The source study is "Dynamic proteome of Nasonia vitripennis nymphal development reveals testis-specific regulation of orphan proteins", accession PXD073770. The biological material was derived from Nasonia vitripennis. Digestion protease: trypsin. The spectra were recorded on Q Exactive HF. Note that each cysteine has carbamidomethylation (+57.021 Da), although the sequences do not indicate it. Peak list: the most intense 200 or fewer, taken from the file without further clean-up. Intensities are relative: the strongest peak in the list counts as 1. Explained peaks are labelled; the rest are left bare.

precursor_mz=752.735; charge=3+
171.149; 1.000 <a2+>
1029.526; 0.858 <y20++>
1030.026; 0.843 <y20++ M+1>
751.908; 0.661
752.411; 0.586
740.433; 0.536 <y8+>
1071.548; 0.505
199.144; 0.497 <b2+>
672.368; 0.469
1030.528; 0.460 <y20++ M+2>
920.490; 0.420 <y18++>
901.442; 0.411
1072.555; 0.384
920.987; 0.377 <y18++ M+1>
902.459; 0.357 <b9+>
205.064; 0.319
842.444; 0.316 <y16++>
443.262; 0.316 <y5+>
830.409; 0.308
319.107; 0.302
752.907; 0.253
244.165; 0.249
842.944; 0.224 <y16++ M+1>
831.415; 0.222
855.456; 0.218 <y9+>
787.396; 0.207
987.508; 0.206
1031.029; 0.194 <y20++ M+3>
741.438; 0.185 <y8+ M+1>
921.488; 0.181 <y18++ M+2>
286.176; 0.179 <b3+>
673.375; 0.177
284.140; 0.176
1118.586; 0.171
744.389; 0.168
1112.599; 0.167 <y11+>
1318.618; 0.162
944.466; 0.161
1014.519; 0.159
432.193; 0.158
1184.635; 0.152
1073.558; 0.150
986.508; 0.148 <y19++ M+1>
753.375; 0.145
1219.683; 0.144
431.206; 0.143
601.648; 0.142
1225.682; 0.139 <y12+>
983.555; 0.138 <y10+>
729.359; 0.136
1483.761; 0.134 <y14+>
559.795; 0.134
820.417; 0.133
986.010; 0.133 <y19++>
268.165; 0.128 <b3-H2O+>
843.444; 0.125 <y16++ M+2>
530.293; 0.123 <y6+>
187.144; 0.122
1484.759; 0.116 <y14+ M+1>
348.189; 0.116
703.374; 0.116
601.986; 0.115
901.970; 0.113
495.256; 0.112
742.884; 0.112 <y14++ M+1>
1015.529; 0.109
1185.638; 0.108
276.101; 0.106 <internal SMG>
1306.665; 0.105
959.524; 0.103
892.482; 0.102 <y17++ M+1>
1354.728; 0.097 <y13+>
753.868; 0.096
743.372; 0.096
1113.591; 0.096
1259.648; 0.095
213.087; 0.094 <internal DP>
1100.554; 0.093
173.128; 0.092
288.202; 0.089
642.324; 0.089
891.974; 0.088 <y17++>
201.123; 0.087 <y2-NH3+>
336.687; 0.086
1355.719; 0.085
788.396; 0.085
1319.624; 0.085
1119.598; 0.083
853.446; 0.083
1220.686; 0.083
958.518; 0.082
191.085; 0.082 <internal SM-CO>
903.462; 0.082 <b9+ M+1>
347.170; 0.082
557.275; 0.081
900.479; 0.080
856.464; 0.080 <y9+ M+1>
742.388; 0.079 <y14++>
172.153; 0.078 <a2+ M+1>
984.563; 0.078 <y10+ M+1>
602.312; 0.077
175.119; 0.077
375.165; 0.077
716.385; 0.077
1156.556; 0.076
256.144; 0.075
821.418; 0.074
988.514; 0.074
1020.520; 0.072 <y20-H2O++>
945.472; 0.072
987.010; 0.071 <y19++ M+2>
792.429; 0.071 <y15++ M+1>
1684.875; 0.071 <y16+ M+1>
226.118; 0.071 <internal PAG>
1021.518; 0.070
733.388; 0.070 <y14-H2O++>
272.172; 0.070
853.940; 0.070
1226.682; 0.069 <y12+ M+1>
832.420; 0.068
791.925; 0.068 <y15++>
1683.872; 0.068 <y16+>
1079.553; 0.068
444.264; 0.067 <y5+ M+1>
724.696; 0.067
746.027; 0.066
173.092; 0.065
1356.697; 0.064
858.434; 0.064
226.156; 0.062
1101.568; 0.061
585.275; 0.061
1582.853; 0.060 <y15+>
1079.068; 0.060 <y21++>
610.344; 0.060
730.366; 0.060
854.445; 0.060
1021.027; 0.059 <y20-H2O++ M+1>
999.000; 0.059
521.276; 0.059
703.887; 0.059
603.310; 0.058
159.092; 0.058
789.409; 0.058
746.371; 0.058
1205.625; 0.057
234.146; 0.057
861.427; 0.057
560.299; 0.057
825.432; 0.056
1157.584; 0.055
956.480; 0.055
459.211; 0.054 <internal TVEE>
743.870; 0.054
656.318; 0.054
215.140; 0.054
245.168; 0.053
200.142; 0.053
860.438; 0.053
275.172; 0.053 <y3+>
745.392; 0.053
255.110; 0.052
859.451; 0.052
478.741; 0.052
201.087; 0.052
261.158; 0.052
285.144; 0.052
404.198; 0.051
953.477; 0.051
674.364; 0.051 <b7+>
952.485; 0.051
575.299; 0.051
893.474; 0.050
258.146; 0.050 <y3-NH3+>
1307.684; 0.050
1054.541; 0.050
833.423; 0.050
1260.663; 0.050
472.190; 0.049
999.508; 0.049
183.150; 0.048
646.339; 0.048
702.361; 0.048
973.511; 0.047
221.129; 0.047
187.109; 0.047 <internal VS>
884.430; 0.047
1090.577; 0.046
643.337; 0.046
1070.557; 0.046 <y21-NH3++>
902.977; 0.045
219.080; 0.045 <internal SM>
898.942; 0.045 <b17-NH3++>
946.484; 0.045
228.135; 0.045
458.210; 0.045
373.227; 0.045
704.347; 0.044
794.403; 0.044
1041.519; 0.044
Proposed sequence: VVSMGVTVEELEKDPLSPAGAK
ID confidence: firm, 99%
Modifications: none
Elemental formula: C98H166N24O34S
Calculated mass: 2255.1719 Da
Intensity explained: 42%
Protein: Alanine--tRNA ligase (A0A7M7QGL2)
Position in protein: 697-718
Observed mass: 2255.183 Da
Order not shown by the fragments: P15-L16, P18-A19, G20-K22